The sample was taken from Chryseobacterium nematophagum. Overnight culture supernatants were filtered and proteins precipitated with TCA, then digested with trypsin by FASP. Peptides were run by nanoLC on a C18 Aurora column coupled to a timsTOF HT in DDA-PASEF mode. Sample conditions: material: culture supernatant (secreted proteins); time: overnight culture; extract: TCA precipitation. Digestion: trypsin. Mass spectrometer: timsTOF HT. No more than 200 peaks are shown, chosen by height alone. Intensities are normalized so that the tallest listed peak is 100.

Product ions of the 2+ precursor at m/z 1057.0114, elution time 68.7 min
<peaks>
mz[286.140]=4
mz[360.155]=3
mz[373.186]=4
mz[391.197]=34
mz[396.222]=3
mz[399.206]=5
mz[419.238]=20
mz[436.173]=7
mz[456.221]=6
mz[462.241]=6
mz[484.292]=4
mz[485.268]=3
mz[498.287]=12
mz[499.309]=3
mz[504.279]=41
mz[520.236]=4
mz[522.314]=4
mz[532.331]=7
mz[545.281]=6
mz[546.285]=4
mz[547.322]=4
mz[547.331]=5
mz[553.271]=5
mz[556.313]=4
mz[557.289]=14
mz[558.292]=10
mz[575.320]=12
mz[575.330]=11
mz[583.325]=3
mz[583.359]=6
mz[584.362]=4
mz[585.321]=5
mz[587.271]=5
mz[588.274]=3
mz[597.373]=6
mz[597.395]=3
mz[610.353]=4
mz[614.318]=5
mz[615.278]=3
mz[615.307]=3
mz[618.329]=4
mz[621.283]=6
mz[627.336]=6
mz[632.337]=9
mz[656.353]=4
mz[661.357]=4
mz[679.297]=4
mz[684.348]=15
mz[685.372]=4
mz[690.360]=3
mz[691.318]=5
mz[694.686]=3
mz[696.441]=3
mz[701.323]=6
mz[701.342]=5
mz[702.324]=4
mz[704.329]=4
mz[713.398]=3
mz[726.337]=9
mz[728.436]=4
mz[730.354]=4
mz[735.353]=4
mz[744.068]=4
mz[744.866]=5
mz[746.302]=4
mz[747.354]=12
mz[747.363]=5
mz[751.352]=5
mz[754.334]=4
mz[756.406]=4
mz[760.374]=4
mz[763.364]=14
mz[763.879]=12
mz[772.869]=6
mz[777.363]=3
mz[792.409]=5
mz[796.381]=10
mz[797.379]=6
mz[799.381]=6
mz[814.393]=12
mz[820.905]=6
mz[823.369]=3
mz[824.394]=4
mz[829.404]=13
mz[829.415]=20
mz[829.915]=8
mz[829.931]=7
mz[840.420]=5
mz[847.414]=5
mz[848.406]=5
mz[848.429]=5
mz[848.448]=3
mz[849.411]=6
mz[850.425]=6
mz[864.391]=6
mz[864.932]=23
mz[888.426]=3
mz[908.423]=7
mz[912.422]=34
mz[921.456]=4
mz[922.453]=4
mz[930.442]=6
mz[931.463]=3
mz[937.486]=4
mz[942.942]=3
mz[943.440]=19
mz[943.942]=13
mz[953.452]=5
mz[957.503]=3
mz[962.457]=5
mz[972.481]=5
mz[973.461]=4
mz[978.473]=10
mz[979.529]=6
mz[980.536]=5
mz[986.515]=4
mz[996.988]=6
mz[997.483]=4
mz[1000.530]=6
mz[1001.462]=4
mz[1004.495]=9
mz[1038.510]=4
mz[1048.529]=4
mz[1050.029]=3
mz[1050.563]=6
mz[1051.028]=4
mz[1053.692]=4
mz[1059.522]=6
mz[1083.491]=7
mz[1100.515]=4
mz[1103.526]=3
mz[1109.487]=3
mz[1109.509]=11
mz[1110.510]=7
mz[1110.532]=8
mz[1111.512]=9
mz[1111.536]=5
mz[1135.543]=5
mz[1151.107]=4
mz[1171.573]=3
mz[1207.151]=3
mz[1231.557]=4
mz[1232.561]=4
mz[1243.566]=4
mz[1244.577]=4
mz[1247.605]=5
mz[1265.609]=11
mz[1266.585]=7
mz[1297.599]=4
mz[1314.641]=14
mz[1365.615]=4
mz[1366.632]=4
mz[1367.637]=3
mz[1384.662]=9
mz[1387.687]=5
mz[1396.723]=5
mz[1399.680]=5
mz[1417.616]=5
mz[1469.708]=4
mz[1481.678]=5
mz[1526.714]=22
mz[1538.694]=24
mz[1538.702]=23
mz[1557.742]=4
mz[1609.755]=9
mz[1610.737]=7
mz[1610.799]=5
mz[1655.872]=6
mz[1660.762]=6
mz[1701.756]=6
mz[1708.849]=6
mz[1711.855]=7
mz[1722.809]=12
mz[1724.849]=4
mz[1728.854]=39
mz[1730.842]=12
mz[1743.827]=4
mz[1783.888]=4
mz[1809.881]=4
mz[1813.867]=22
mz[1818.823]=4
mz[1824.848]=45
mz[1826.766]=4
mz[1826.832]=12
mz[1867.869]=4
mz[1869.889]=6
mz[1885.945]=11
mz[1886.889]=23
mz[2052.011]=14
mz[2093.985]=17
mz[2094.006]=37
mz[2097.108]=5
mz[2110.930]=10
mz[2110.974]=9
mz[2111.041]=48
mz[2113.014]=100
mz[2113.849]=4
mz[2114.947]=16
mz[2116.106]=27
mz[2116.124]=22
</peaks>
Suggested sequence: NIYLAGDTGVMADMELFPR (firm)
Mods: none
Monoisotopic mass: 2112.0020 Da
Bonds covered: 13 of 18
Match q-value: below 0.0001
Annotated peaks: b3-H2O 373.186; b3 391.197; y3 419.238; b4 504.279; y4 532.331; a5 547.322; b5 575.320; b6-H2O 614.318; b6-NH3 615.307; b6 632.337; y5 661.357; b7 747.363; y6 792.409; b8 848.406; y17(2+) 943.440; y17(2+) isotope 943.942; y8 978.473; b10 1004.495; y9 1109.509; y9 isotope 1110.510; y9 2nd isotope 1111.512; b11 1135.543; y11-H2O 1247.605; y11 1265.609; y12 1366.632; y12 isotope 1367.637; y13 1481.678; y14 1538.694; y15 1609.755; y16 1722.809; y17-H2O 1867.869; prec 2113.014